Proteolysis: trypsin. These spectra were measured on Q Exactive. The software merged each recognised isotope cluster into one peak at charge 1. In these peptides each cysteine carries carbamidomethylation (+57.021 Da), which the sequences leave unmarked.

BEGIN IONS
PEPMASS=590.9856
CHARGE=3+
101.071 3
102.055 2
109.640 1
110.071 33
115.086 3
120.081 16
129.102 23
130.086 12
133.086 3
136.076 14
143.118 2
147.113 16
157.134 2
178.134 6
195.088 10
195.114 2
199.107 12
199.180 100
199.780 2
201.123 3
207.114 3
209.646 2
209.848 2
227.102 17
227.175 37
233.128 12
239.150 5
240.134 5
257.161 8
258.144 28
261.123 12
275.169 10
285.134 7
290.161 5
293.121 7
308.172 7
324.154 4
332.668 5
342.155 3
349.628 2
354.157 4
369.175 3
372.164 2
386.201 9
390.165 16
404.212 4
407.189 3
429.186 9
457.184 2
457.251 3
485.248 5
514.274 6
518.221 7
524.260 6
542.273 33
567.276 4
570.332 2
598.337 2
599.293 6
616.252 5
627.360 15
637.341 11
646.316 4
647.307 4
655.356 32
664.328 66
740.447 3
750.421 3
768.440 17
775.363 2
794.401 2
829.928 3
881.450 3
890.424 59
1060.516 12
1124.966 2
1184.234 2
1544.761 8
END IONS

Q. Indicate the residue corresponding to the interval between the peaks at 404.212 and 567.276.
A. gap=163.064; residue=tyrosine (Y); residue mass=163.063

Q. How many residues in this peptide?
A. Number of residues: 15.

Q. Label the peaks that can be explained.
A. y1 +K = 147.113, y2 +Q = 275.169, y3 +E = 404.212, y4 +Y = 567.276, y5 +P = 664.328, y5(2+) = 332.668, y7 +PE = 890.424, y10(2+) +HGI = 599.293, y13 +LSF = 1544.761, b2 +LL = 227.175, b7 = 768.440, y1-18 = 129.102, y1-17 = 130.086, y2-18 = 257.161, y2-17 = 258.144, y3-18 = 386.201, y5-18 = 646.316, y5-17 = 647.307, y5-17(2+) = 324.154, y6-18 = 775.363, b7-18 = 750.421, a2 = 199.180, a7 = 740.447, int. HG = 195.088, int. PE-28 = 199.107, int. LS = 201.123, int. PE = 227.102, int. PY-28 = 233.128, int. PY = 261.123, int. FH = 285.134, int. HGI = 308.172, int. FHG = 342.155, int. SFH-18 = 354.157, int. SFH = 372.164, int. EPY = 390.165, int. SFHG = 429.186, int. LSFH = 485.248, int. PYEQ = 518.221, Q immonium = 101.071, E immonium = 102.055, H immonium = 110.071, F immonium = 120.081, Y immonium = 136.076

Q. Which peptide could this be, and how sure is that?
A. LLLSFHGIPEPYEQK [0.99]

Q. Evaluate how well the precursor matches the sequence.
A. The expected m/z is 590.9857, making the error -0.1 ppm.